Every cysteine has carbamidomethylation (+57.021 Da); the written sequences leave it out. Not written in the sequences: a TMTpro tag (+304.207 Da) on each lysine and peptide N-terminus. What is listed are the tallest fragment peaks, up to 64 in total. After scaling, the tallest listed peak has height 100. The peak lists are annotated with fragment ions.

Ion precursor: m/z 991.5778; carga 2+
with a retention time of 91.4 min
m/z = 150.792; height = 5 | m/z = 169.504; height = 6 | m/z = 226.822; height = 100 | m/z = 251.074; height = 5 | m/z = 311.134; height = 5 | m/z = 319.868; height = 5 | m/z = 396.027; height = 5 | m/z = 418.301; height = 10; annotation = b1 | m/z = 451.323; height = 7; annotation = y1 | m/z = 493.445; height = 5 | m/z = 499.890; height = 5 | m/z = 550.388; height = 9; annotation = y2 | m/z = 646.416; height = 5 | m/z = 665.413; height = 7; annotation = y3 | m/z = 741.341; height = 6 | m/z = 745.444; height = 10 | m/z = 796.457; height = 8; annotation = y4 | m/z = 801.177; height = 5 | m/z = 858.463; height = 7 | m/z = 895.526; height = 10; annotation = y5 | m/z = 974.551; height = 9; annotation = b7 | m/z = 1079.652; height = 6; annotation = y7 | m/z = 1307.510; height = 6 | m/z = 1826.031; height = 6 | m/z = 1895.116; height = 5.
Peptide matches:
* LAEGLDALVMDVK (99%)
Modified residues: only the fixed ones
Chemical formula: C76[13C]14H154N16[15N]4O26S
Matched intensity: 26%
Cleavages seen: 8 of 12
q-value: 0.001
Order not shown by the fragments: A2-D6

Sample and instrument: Cleaved with trypsin. Acquired on Orbitrap Fusion Lumos.